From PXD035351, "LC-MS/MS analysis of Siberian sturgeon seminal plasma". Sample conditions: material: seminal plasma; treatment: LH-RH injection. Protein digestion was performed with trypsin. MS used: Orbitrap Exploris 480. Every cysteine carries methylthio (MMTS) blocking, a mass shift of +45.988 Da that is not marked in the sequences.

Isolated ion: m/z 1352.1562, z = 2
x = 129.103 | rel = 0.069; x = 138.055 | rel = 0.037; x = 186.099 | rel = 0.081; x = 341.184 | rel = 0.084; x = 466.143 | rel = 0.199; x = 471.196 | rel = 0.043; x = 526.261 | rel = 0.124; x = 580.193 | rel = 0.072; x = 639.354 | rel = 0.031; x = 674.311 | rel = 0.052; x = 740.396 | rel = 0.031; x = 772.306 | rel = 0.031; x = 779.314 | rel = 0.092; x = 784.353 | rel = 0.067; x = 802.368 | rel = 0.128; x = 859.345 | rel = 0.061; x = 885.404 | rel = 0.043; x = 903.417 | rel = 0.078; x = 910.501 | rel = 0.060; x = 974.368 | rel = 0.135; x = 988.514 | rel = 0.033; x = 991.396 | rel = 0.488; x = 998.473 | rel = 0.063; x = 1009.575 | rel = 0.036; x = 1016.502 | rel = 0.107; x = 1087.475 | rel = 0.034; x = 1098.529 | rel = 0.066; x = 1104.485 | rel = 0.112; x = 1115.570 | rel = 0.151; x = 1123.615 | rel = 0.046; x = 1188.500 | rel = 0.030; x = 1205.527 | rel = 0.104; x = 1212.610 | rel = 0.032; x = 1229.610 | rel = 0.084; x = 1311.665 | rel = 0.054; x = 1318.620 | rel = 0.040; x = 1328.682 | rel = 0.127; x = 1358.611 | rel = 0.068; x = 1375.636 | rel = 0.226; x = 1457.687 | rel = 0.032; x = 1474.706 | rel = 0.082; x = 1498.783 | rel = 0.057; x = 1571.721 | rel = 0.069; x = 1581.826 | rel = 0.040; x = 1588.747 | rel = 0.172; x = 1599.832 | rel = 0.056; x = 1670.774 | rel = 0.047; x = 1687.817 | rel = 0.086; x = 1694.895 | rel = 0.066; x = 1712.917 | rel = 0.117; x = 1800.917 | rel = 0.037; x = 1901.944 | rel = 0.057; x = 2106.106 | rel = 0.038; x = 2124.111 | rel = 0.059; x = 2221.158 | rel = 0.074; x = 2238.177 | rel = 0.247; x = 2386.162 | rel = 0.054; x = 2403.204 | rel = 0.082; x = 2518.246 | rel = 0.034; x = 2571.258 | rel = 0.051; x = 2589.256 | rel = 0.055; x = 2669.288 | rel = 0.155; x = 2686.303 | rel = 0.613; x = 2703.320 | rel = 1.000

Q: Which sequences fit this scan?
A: NADSTGKQTLVNVGLTLPDKANPCSN (very high)

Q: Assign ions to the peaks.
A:
341.18 internal PDK
466.14 y4
526.26 internal PDKAN
580.19 y5
674.31 b7
779.31 y7
784.35 b8-H2O
802.37 b8
885.40 b9-H2O
903.42 b9
974.37 y9-NH3
991.40 y9
1016.50 b10
1104.49 y10
1115.57 b11
1188.50 y11-NH3
1205.53 y11
1229.61 b12
1311.67 b13-NH3
1318.62 y12
1328.68 b13
1358.61 y13-NH3
1375.64 y13
1457.69 y14-NH3
1474.71 y14
1498.78 b15
1571.72 y15-NH3
1581.83 b16-H2O
1588.75 y15
1599.83 b16
1670.77 y16-NH3
1687.82 y16
1694.90 b17-H2O
1712.92 b17
1800.92 y17
1901.94 y18
2106.11 b21-H2O
2124.11 b21
2221.16 b22-NH3
2238.18 b22
2386.16 y23-NH3
2403.20 y23
2518.25 y24
2571.26 b25
2589.26 y25
2703.32 parent